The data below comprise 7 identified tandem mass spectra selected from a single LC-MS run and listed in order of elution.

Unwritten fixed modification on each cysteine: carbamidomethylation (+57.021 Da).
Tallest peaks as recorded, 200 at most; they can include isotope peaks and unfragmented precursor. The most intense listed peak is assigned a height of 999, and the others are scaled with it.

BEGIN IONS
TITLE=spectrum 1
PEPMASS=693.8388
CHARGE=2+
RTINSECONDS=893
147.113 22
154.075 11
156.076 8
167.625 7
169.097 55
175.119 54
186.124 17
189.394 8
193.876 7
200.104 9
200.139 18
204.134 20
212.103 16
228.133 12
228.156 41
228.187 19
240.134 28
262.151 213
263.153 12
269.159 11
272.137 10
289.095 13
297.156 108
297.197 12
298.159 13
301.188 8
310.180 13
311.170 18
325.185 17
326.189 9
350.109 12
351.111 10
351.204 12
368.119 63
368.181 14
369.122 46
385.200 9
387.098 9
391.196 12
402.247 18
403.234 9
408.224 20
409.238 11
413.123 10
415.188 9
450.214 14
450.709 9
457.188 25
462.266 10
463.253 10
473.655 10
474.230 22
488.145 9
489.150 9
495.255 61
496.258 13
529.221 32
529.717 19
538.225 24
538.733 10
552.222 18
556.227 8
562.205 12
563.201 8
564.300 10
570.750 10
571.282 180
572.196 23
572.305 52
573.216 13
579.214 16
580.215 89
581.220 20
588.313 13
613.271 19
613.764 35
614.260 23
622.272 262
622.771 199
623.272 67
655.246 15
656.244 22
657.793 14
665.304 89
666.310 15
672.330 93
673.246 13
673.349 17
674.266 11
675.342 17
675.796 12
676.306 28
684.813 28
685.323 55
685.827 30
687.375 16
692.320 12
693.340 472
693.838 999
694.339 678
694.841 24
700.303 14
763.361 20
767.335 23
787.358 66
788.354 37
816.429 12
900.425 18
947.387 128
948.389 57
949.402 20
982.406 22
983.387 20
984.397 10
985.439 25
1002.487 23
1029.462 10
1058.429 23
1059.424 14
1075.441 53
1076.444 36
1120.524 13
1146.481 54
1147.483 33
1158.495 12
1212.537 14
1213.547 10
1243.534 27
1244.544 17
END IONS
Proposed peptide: GGNRGEEVGELNR
Certainty: strong, 90%
Peak annotations: p++ (693.838) | p++ isotope (694.339) | y5-NH3 (571.282) | p-NH3++ (685.323) | y1 (175.119) | p-NH3++ isotope (685.827) | b10 (985.439) | p++ 2nd isotope (694.841) | y9 (1002.487) | y3 (402.247) | y6 (687.375) | b7 (700.303) | y5 (588.313) | y7 (816.429) | y2-NH3 (272.137) | b4 (385.200)
Likely also present: AAPAQCDTPPDSR, 2+, precursor 693.31. Ions: b3 (240.134) | y2 (262.151) | b4 (311.170) | y4 (474.230) | y6 (672.330) | y7 (787.358) | y8 (947.387) | y10 (1146.481) | y11 (1243.534)

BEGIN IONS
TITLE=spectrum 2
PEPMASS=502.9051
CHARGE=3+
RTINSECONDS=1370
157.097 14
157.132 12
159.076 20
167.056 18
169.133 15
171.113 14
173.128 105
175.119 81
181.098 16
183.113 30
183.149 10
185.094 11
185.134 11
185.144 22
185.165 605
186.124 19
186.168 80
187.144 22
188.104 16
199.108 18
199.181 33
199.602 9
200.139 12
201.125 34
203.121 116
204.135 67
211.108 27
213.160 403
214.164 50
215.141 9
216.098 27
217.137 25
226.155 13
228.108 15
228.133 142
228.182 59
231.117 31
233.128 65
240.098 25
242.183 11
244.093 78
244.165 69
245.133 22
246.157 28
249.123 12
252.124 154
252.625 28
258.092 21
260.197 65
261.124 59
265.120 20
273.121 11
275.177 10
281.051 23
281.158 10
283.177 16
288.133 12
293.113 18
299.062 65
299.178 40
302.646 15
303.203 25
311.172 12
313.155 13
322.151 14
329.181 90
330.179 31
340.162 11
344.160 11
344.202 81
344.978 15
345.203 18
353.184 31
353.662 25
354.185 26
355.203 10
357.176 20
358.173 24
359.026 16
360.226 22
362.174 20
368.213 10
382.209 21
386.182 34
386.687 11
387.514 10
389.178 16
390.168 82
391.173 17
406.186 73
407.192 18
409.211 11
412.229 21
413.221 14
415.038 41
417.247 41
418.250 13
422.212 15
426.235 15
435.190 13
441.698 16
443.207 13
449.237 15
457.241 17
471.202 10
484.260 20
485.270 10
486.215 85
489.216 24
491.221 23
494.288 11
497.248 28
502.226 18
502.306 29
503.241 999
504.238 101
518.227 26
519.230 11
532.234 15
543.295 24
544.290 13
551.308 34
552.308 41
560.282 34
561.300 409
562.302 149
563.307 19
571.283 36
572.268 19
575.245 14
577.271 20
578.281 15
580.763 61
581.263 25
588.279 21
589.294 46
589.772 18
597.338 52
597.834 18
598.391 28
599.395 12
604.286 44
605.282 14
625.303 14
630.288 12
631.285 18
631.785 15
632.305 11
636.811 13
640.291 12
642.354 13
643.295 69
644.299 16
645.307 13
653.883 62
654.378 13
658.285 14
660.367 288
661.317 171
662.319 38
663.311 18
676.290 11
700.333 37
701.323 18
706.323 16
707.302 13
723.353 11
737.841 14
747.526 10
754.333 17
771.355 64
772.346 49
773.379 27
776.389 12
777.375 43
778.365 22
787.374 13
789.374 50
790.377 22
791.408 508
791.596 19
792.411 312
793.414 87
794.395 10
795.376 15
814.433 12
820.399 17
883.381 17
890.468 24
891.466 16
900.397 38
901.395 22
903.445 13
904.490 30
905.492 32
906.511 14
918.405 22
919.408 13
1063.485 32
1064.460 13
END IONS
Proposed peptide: INTPYEQGTPCAR
Certainty: very strong, 99%
Peak annotations: y6 (661.317) | y4++ (252.124) | b2 (228.133) | b3 (329.181) | y4-NH3 (486.215) | internal PYE (390.168) | y1 (175.119) | y3 (406.186) | y6-H2O (643.295) | y7-H2O (771.355) | y10-H2O++ (580.763) | y7 (789.374) | y7-NH3 (772.346) | b5 (589.294) | y5 (604.286) | y8-H2O (900.397) | y6 isotope (662.319) | b6-H2O (700.333) | b5-H2O (571.283) | y7-H2O++ (386.182) | y4++ isotope (252.625) | y2 (246.157) | b2-NH3 (211.108) | internal PYEQ (518.227) | y10-H2O++ isotope (581.263) | y7 isotope (790.377) | y8-H2O isotope (901.395) | y8 (918.405) | b5-NH3 (572.268) | b6-NH3 (701.323) | y10++ (589.772) | y3 isotope (407.192) | y11-H2O++ (631.285) | internal PYE isotope (391.173) | y6-H2O isotope (644.299) | b4 (426.235) | y5++ (302.646) | y11-H2O++ isotope (631.785) | y9-H2O++ (532.234) | internal PYEQG (575.245) | y6-H2O++ (322.151) | y9-NH3 (1064.460) | y8 isotope (919.408) | y6-H2O 2nd isotope (645.307) | a2 (200.139) | b3-H2O (311.172) | y11++ (640.291) | internal PYEQ isotope (519.230) | b4-NH3 (409.211) | y7-H2O++ isotope (386.687) | internal PYEQGT (676.290)
Likely also present: VIMVGSGGVGK, 2+, precursor 502.28. Ions: y2 (204.135) | b2 (213.160) | y3 (303.203) | b3 (344.202) | y4 (360.226) | y5 (417.247) | y7 (561.300) | y8 (660.367) | y9 (791.408) | y10 (904.490)

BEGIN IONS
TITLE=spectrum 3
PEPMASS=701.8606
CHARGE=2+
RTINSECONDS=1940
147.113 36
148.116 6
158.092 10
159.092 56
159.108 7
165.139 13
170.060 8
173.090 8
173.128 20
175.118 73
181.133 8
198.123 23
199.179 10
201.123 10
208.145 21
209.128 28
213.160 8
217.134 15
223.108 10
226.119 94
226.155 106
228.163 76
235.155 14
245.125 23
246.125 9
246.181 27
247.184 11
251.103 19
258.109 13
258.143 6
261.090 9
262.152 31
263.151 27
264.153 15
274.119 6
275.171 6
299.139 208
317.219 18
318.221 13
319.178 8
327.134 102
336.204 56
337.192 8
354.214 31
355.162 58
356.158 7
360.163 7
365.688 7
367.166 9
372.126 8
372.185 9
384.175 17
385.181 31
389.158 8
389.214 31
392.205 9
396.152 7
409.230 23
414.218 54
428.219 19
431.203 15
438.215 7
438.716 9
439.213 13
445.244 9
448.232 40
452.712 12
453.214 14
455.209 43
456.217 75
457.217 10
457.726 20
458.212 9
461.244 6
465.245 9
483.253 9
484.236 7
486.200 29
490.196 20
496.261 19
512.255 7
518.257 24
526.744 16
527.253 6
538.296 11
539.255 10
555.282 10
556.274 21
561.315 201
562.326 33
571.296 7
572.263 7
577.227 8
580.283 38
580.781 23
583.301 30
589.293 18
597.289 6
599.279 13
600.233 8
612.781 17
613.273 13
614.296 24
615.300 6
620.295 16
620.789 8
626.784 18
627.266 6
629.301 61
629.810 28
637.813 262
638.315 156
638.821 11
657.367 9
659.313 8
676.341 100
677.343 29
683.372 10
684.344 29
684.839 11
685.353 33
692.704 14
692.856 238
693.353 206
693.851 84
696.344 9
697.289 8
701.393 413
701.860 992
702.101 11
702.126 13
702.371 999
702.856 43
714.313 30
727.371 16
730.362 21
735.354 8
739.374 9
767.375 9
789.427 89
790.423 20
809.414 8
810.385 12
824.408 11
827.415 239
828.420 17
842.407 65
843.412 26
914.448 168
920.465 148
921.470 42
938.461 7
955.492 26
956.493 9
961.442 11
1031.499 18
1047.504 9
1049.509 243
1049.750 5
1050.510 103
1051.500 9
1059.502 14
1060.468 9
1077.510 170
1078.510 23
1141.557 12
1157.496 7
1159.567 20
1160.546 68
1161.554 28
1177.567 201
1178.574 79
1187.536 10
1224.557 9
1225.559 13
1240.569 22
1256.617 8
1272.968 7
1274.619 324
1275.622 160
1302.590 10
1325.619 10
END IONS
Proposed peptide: KPQEMIDIWSR
Certainty: very strong, 99%
Peak annotations: p++ (701.860) | y10 (1274.619) | y10++ (637.813) | y8 (1049.509) | p-H2O++ (692.856) | b5-NH3++ (299.139) | p-H2O++ isotope (693.353) | y4 (561.315) | y9 (1177.567) | y10 isotope (1275.622) | y10++ isotope (638.315) | y7 (920.465) | b2 (226.155) | y8 isotope (1050.510) | y5 (676.341) | internal PQ (226.119) | y6 (789.427) | p-H2O++ 2nd isotope (693.851) | y9 isotope (1178.574) | y1 (175.118) | y9-NH3 (1160.546) | b7 (842.407) | y10-NH3++ (629.301) | internal PQE (355.162) | b3-H2O (336.204) | W immonium (159.092) | y7 isotope (921.470) | y3 (448.232) | y9-H2O++ (580.283) | b3 (354.214) | y2 (262.152) | internal PQEMID (714.313) | internal PQEM (486.200) | y5 isotope (677.343) | y9-NH3 isotope (1161.554) | b2-NH3 (209.128) | b8 (955.492) | b7 isotope (843.412) | b5 (614.296) | internal PQ-CO (198.123) | y2-NH3 (245.125) | y9-H2O++ isotope (580.781) | b2-H2O (208.145) | y9++ (589.293) | y8-H2O (1031.499) | y3-NH3 (431.203) | internal QE (258.109) | y10++ 2nd isotope (638.821) | y1-NH3 (158.092) | internal WS-CO (246.125) | b4 (483.253) | b8 isotope (956.493) | internal EM (261.090) | b4-H2O (465.245) | y5-NH3 (659.313) | y10-H2O (1256.617) | b8-NH3 (938.461) | b5 isotope (615.300) | internal WS (274.119)

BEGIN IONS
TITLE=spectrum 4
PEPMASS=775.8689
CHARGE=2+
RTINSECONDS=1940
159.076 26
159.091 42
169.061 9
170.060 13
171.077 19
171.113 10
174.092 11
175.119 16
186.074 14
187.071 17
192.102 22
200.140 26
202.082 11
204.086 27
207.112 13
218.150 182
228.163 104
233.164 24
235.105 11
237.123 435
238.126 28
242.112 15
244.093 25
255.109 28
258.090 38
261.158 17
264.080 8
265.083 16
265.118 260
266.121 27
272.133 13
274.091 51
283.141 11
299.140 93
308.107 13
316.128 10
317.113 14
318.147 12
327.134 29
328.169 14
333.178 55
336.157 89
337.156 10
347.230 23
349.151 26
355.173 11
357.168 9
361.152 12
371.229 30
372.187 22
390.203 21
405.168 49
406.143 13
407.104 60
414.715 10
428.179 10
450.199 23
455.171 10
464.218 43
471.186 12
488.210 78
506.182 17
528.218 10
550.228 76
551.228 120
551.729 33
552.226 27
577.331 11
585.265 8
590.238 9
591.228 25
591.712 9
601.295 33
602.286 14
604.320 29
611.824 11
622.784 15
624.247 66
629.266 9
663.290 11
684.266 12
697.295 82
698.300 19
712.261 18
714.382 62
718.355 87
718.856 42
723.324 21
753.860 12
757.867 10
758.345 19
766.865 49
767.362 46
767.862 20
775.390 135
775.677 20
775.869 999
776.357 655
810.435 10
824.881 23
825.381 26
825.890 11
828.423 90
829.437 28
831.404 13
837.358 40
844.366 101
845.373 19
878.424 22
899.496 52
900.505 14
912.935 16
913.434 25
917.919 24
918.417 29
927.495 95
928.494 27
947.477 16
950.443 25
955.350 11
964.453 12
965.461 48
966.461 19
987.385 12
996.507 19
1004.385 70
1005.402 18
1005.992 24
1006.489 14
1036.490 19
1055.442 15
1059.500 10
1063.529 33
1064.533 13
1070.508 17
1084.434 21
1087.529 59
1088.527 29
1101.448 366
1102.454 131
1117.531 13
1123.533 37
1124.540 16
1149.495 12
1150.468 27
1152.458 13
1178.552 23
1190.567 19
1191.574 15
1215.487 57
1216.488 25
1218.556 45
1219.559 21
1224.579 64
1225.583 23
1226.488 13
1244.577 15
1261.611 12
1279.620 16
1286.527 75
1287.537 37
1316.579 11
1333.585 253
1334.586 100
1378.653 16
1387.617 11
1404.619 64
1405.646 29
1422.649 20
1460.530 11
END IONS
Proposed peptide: DRTDLLNVCMDAK
Certainty: very strong, 99%
Peak annotations: p++ (775.869) | b11 (1333.585) | y2 (218.150) | b11 isotope (1334.586) | b8 (927.495) | b7 (828.423) | y12++ (718.355) | b4 (488.210) | y5 (624.247) | b12 (1404.619) | b6 (714.382) | internal CMD (407.104) | b9 (1087.529) | y3 (333.178) | a8 (899.496) | p-H2O++ (766.865) | p-H2O++ isotope (767.362) | b10 (1218.556) | y4 (464.218) | y12++ isotope (718.856) | y7 (837.358) | b5 (601.295) | y9 (1063.529) | b9 isotope (1088.527) | b2-NH3 (255.109) | b8 isotope (928.494) | y2-H2O (200.140) | y8 (950.443) | y10 (1178.552) | b10 isotope (1219.559) | y6 (723.324) | p-H2O++ 2nd isotope (767.862) | a10 (1190.567) | b9-NH3 (1070.508) | y11 (1279.620) | a10 isotope (1191.574) | a8 isotope (900.505) | b2 (272.133) | y9 isotope (1064.533) | y11-H2O (1261.611) | b4-NH3 (471.186) | b3-H2O (355.173) | b11-NH3 (1316.579) | b12-NH3 (1387.617) | b7++ (414.715)

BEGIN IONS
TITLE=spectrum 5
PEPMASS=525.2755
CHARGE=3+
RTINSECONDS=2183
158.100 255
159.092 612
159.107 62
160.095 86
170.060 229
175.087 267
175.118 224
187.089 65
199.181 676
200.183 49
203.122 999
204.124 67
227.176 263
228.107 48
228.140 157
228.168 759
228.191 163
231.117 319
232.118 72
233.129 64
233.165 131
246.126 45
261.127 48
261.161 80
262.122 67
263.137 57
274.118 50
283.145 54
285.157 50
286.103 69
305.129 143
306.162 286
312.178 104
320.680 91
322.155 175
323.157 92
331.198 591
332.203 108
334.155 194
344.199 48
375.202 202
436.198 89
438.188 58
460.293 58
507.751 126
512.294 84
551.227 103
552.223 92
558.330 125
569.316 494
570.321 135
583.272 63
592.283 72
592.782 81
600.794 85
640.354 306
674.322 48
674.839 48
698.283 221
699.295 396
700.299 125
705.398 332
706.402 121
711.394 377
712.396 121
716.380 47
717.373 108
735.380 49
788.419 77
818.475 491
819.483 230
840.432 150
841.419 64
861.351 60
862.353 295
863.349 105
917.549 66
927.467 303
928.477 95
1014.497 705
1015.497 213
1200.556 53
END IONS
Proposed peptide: LLFWSSEAAGSLHR
Certainty: very strong, 99%
Peak annotations: y10 (1014.497) | a2 (199.181) | W immonium (159.092) | y5 (569.316) | y7 (711.394) | y6 (640.354) | y9 (927.467) | b2 (227.176) | y1 (175.118) | y10 isotope (1015.497) | y8 (840.432) | y5 isotope (570.321) | y10++ (507.751) | y7 isotope (712.396) | y2 (312.178) | y9 isotope (928.477) | y6++ (320.680) | W immonium isotope (160.095) | y11++ (600.794) | y4 (512.294) | y11-NH3++ isotope (592.782) | y11-NH3++ (592.283) | y5++ (285.157) | a2 isotope (200.183) | y12++ (674.322) | b6-H2O (716.380)
Likely also present: MVIFNIPSK, 2+, precursor 524.80. Ions: b2 (231.117) | y3 (331.198) | b3 (344.199) | y6 (705.398) | y7 (818.475) | y8 (917.549)

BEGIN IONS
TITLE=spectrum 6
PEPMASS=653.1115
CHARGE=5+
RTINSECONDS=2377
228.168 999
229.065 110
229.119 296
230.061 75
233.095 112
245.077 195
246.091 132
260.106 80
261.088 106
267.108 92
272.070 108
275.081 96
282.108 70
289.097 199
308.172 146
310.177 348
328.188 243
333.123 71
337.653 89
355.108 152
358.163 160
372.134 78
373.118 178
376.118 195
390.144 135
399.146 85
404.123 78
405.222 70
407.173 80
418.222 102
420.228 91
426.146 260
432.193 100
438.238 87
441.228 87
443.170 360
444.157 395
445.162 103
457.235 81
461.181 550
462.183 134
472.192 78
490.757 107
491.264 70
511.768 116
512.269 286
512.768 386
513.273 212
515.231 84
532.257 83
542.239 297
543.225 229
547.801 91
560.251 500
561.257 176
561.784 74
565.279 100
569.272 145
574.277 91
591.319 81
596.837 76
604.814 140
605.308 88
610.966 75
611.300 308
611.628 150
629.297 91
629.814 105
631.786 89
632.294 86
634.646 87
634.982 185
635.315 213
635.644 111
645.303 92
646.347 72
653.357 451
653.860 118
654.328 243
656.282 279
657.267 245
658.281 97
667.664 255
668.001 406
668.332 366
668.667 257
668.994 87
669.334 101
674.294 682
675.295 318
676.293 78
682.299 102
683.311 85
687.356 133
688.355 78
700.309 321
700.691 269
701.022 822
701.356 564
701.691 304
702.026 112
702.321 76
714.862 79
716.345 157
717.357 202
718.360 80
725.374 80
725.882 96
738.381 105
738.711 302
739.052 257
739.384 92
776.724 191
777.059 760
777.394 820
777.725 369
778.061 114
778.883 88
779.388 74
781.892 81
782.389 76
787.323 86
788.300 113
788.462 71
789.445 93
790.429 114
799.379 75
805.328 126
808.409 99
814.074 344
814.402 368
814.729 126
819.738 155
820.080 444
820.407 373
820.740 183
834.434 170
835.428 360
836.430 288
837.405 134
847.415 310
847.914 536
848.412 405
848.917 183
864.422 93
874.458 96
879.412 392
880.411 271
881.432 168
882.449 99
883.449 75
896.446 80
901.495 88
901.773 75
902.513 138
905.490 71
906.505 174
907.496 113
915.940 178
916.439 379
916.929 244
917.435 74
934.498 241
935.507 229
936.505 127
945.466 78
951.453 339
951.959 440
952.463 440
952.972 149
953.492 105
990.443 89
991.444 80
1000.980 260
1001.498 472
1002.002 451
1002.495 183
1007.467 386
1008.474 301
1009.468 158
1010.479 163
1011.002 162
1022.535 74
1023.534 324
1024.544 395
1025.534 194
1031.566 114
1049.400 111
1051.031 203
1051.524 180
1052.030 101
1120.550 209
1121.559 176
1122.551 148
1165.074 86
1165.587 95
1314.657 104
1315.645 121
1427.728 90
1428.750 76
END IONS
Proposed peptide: QCTAVNMEDLVVAHHEIGHIQYFMQYK
Certainty: very strong, 99%
Peak annotations: b6 (674.294) | b4 (461.181) | y13++ isotope (847.914) | b5 (560.251) | y20+++ isotope (820.080) | y15++ 2nd isotope (952.463) | y15++ isotope (951.959) | y16+++ isotope (668.001) | y13++ 2nd isotope (848.412) | b4-NH3 (444.157) | y6 (879.412) | y7 (1007.467) | y14++ isotope (916.439) | y20+++ 2nd isotope (820.407) | y16+++ 2nd isotope (668.332) | b4-H2O (443.170) | y2 (310.177) | y15++ (951.453) | b6 isotope (675.295) | y13++ (847.415) | y7 isotope (1008.474) | b5-H2O (542.239) | b6-H2O (656.282) | y6 isotope (880.411) | y17+++ (700.691) | y16++ (1000.980) | y16+++ 3rd isotope (668.667) | y16+++ (667.664) | b6-NH3 (657.267) | internal DLV (328.188) | b5-NH3 (543.225) | y15+++ 2nd isotope (635.315) | y8 (1120.550) | b2 (289.097) | internal MED (376.118) | y19+++ (776.724) | y15+++ isotope (634.982) | y20+++ 3rd isotope (820.740) | y13++ 3rd isotope (848.917) | b3-NH3 (373.118) | y14++ (915.940) | y8 isotope (1121.559) | b5 isotope (561.257) | internal EDL (358.163) | y5 (716.345) | y20+++ (819.738) | y15++ 3rd isotope (952.972) | internal VAH (308.172) | y4 (569.272) | b3 (390.144) | b4 isotope (462.183) | b7 (805.328) | b7-NH3 (788.300) | b9 (1049.400) | y15+++ 3rd isotope (635.644) | b2-NH3 (272.070) | y18+++ (738.381) | b4-NH3 isotope (445.162) | internal CTAV (432.193) | y13+++ (565.279) | y3-H2O (420.228) | y11 (1427.728) | y7-NH3 (990.443) | y12++ (778.883) | y3 (438.238) | y15+++ (634.646) | b7-H2O (787.323) | a5 (532.257) | y7-NH3 isotope (991.444) | internal FMQ (407.173) | b6 2nd isotope (676.293) | b3-H2O (372.134) | y14+++ (610.966) | y12++ isotope (779.388) | internal CTA (333.123)

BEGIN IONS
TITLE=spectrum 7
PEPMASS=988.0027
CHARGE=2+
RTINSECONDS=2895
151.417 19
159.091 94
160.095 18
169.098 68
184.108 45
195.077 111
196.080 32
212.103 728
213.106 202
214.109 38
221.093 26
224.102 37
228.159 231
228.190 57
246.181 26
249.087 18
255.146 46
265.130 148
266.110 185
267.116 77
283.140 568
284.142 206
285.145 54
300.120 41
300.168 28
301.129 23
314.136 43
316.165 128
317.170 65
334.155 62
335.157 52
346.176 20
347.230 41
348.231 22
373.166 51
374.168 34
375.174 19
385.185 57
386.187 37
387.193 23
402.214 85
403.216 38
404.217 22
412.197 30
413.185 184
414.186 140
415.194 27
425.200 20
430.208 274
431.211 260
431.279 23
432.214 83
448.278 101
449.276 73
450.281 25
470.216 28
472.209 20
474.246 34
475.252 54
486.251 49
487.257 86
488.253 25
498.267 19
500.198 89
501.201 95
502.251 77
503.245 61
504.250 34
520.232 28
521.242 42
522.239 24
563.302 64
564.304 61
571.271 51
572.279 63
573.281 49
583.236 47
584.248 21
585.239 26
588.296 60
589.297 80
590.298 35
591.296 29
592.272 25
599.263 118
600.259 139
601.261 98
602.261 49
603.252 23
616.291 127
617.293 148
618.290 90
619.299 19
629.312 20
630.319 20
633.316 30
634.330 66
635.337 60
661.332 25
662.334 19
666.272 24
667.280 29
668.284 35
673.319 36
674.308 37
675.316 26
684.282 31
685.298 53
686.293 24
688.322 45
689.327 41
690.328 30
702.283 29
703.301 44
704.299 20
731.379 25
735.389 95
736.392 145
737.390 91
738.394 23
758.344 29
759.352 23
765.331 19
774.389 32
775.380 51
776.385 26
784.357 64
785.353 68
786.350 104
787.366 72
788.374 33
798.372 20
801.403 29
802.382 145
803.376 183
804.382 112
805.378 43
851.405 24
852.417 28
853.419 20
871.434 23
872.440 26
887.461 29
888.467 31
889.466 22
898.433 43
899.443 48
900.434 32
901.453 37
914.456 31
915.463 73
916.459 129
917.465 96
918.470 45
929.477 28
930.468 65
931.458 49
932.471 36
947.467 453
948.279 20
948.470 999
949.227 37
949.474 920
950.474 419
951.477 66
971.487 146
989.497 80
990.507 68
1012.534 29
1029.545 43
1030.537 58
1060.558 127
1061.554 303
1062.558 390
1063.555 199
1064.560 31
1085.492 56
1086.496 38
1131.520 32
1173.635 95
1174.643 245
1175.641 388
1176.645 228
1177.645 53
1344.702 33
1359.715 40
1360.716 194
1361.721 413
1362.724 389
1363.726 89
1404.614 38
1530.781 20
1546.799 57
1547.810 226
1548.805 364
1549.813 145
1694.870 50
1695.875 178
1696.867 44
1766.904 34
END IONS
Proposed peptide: NPAFWWLIPDTADTTVK
Certainty: very strong, 99%
Peak annotations: b2 (212.103) | b3 (283.140) | y9 (947.467) | b4 (430.208) | b3 isotope (284.142) | b2 isotope (213.106) | b3-NH3 (266.110) | b4-NH3 (413.185) | b3-H2O (265.130) | b6 (802.382) | internal PAF (316.165) | b5 (616.291) | y10 (1060.558) | b5-NH3 (599.263) | b2-NH3 (195.077) | y4 (448.278) | y7 (735.389) | y11 (1173.635) | W immonium (159.091) | internal PDTAD (500.198) | a4 (402.214) | b3-NH3 isotope (267.116) | b7 (915.463) | b6-NH3 (785.353) | y6 (634.330) | b6-H2O (784.357) | y5 (563.302) | a5 (588.296) | b3 2nd isotope (285.145) | internal WWL (486.251) | b7-NH3 isotope (899.443) | a3 (255.146) | internal PAFWW (688.322) | a2 (184.108) | internal PDT (314.136) | b7-NH3 (898.433) | y3 (347.230) | internal PAFWW isotope (689.327) | y12 (1359.715) | a4 isotope (403.216) | b2 2nd isotope (214.109) | y9++ (474.246) | b2-NH3 isotope (196.080) | a7 isotope (888.467) | b4-H2O (412.197) | internal PAFWW 2nd isotope (690.328) | internal FWWL (633.316) | a7 (887.461) | internal FWW (520.232) | y2 (246.181) | a4 2nd isotope (404.217) | a7 2nd isotope (889.466) | y3 isotope (348.231) | W immonium isotope (160.095)

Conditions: The sample comes from Equus caballus. Recorded for this sample: material: seminal plasma. The protein sample was treated with trypsin for digestion. The instrument was Q Exactive HF, and the fragmentation method was HCD.